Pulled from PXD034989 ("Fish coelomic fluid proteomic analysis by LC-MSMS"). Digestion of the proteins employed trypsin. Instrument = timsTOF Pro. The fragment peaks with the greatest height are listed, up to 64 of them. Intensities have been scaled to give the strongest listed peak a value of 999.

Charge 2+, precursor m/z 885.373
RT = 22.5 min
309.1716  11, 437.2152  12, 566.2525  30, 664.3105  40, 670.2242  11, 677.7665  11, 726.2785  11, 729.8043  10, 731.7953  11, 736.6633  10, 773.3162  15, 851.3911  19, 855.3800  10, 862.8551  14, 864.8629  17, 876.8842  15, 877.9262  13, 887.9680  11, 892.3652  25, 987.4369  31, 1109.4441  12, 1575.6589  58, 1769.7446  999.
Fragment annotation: 664.3105 is y5 | 987.4369 is y7 +HW | 731.7953 is y11^2 | 1575.6589 is y12 +I | 437.2152 is b4 | 566.2525 is b5 +E | 726.2785 is b6 +C[Carbamidomethyl] | 1769.7446 is p
Sequence: GHIEEC[Carbamidomethyl]GHWTQMER
Match probability: 90%
Other contenders: n/a
Chemical formula: C73H108N24O24S2
Calculated mass: 1768.7410 Da
Matched intensity: 85%
Backbone bonds with an ion: 7 of 13
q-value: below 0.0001
Observed mass: 1768.731 Da